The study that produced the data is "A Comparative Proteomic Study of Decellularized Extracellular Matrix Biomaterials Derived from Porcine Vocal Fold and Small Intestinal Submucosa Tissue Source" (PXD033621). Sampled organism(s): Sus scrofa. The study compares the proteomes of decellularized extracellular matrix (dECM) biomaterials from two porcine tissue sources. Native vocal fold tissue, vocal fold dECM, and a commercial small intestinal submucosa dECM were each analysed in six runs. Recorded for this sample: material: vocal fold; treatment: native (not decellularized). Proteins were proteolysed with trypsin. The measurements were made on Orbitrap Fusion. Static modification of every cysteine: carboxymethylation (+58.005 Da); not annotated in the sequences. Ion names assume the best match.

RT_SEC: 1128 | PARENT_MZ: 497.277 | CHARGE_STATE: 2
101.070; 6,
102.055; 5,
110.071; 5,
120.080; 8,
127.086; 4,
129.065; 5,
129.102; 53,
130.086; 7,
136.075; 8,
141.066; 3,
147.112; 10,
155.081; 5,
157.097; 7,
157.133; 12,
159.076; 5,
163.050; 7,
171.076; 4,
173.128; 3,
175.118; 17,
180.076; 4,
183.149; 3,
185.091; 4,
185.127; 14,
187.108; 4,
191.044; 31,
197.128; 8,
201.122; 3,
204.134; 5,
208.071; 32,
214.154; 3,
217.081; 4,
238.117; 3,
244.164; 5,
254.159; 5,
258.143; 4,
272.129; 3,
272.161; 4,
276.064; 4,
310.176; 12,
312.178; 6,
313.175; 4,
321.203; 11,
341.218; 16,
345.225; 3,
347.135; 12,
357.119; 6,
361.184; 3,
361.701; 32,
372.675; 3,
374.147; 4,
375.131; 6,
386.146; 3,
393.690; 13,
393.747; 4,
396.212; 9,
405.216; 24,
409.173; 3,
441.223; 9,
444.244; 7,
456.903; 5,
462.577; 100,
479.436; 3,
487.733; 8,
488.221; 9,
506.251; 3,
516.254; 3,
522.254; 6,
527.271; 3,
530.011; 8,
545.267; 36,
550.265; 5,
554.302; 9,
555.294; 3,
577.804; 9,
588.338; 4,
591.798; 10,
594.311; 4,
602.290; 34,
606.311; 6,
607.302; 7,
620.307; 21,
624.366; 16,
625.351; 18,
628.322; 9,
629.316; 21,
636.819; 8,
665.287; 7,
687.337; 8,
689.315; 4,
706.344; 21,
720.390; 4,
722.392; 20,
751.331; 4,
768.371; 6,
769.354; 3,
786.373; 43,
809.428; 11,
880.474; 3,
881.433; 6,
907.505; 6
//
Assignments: y6++ = 361.701, y7++ = 405.216, y6 = 722.392, y5 = 625.351, y1 = 175.118, b2 = 185.127, a2 = 157.133, y7 = 809.428, y3 = 441.223, y4 = 554.302, y7-H2O++ = 396.212, y2 = 312.178, a3 = 244.164, immonium H = 110.071, immonium E = 102.055, y5++ = 313.175, b3 = 272.161, y8 = 880.474
Best match: LASPALEHR
Reliability: firm, 99%
Molecular formula: C43H72N14O13; Share of listed intensity explained: 20%; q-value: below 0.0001; Neutral mass: 992.539 Da